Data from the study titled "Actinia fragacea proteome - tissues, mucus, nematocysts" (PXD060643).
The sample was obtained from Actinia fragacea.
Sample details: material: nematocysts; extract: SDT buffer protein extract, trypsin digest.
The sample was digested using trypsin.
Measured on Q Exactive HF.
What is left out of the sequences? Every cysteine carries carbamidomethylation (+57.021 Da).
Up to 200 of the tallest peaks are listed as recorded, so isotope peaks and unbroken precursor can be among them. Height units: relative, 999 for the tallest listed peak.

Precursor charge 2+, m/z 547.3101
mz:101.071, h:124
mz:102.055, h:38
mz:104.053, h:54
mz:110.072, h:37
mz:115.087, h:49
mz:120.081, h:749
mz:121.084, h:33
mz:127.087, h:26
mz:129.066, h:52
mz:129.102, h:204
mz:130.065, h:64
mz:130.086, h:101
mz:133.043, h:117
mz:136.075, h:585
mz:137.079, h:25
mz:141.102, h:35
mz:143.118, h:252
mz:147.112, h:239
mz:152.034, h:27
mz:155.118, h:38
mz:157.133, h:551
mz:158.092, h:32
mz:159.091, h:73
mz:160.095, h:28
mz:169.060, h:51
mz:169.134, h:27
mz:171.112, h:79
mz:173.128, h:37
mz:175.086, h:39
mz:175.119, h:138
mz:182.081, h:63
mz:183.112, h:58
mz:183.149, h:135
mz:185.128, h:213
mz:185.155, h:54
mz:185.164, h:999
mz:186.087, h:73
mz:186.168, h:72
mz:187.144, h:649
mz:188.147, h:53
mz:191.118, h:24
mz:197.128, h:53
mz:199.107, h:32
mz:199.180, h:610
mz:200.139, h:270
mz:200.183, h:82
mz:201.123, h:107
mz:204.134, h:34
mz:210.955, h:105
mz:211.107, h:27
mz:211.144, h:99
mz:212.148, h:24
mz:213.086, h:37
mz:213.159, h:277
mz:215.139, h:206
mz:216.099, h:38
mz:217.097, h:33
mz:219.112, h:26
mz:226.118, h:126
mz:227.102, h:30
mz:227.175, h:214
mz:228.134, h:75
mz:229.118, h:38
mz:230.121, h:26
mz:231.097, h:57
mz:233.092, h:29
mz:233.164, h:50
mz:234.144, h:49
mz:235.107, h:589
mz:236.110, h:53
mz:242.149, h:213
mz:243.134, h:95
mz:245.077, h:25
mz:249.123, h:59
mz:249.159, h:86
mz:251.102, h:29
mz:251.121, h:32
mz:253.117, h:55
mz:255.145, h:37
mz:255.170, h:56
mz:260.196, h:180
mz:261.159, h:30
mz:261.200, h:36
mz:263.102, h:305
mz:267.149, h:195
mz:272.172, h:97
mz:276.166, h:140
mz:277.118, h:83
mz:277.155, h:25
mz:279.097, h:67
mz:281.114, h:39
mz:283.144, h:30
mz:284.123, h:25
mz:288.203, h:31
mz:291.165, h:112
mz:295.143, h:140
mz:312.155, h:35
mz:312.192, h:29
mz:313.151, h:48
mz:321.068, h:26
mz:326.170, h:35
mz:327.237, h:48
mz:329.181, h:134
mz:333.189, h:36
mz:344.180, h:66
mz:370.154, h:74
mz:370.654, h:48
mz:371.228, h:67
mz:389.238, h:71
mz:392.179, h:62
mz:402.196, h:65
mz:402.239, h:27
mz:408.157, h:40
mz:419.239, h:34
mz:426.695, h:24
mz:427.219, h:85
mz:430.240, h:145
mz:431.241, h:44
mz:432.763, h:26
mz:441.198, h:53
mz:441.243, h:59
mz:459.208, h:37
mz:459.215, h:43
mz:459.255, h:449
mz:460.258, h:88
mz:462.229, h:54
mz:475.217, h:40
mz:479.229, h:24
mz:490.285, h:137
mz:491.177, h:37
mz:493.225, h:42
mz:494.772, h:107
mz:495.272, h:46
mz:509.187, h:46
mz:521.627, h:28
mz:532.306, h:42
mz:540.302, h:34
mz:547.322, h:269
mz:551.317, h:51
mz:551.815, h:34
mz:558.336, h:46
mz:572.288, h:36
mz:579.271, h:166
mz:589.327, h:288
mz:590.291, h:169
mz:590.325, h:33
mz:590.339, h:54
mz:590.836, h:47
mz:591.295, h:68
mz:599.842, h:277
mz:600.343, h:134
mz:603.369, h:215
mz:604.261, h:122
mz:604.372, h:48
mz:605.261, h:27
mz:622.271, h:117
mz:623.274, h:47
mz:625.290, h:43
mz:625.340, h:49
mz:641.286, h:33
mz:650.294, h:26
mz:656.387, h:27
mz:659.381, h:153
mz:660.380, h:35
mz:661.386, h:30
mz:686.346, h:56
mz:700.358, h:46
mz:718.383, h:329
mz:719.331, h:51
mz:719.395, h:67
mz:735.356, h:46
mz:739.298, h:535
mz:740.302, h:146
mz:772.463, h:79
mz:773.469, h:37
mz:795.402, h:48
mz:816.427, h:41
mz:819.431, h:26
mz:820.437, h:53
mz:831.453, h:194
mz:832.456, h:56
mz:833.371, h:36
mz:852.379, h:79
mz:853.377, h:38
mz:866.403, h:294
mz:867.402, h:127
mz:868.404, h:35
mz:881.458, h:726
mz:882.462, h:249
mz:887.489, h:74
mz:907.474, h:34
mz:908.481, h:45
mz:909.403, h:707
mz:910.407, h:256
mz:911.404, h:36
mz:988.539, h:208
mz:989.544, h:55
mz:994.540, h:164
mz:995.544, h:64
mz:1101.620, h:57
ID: VLYDITEIK
Estimated confidence: 0.99
Also possible: none
Mods: none | Chemical formula: C51H84N10O16 | Precursor error: -0.9 ppm | Cleavages seen: 7 of 8 | Source protein: Uncharacterized protein LOC116303762 (LOC116303762, A0A6P8ISL7) | Position in protein: 1509-1517 | Measured neutral mass: 1092.606 Da
Matched peaks:
ion	m/z
imm(E)	102.06
y1-H2O	129.10
y1-NH3	130.09
imm(Y)	136.08
imm(Y) isotope	137.08
y1	147.11
a2	185.16
a2 isotope	186.17
b2	213.16
y2	260.20
y2 isotope	261.20
internal ITE-H2O	326.17
internal ITE	344.18
y3-H2O	371.23
y3	389.24
internal LYD	392.18
internal DITE	459.21
y4	490.29
internal YDIT	493.23
y5	603.37
y5 isotope	604.37
y7	881.46
y7 isotope	882.46
y8	994.54
y8 isotope	995.54
Probably co-isolated: DFLEGLQSGK (2+), giving y2 204.13, b2 263.10, y3 291.17, y5 532.31, y6 589.33, y8 831.45